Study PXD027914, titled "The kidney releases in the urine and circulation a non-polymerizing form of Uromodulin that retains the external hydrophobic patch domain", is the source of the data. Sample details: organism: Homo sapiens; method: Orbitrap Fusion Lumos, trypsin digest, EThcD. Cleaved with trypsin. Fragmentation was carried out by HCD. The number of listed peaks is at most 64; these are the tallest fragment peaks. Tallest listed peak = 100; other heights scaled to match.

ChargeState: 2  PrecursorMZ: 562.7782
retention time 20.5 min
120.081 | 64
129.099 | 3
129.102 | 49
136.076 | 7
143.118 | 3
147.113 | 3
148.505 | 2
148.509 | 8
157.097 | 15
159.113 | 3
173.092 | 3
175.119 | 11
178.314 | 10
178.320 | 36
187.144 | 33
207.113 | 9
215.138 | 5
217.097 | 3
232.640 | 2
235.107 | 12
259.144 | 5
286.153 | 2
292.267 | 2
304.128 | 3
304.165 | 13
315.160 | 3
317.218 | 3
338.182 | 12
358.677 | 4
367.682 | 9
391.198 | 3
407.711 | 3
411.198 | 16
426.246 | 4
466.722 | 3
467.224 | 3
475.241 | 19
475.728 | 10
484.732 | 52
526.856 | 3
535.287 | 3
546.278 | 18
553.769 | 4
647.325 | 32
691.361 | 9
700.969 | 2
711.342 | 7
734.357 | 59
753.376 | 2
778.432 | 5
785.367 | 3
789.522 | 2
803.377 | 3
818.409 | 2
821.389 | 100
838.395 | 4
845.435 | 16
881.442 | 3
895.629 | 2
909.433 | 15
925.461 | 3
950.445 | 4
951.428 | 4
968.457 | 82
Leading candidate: GVFSSTAHYR 99%
Modifications: none
Chemical formula: C50H73N15O15
Theoretical neutral mass: 1123.5411 Da
Explained intensity: 73%
Backbone bonds with an ion: 8 of 9
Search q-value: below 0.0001
Precursor neutral mass: 1123.542 Da
Order taken from the database: G1-V2
Peak annotations: [(175.119, "y1+"), (338.182, "y2+"), (475.241, "y3+"), (546.278, "y4+"), (647.325, "y5+"), (734.357, "y6+"), (367.682, "y6++"), (821.389, "y7+"), (411.198, "y7++"), (968.457, "y8+"), (484.732, "y8++"), (157.097, "b2+"), (304.165, "b3+"), (391.198, "b4+"), (315.160, "y5-H2O++"), (358.677, "y6-H2O++"), (803.377, "y7-H2O+"), (951.428, "y8-NH3+"), (286.153, "b3-H2O+"), (129.102, "a2+"), (553.769, "p-H2O++"), (173.092, "int(TA)"), (207.113, "int(FS-CO)"), (217.097, "int(FS-H2O)"), (235.107, "int(FS)"), (120.081, "imm. F"), (136.076, "imm. Y")]
Likely interfering peptide: TIAM(ox)GSTEGLK (2+), giving y1+ 147.113, b2+ 215.138, y3+ 317.218, y7+ 691.361, y8+ 838.395, y9+ 909.433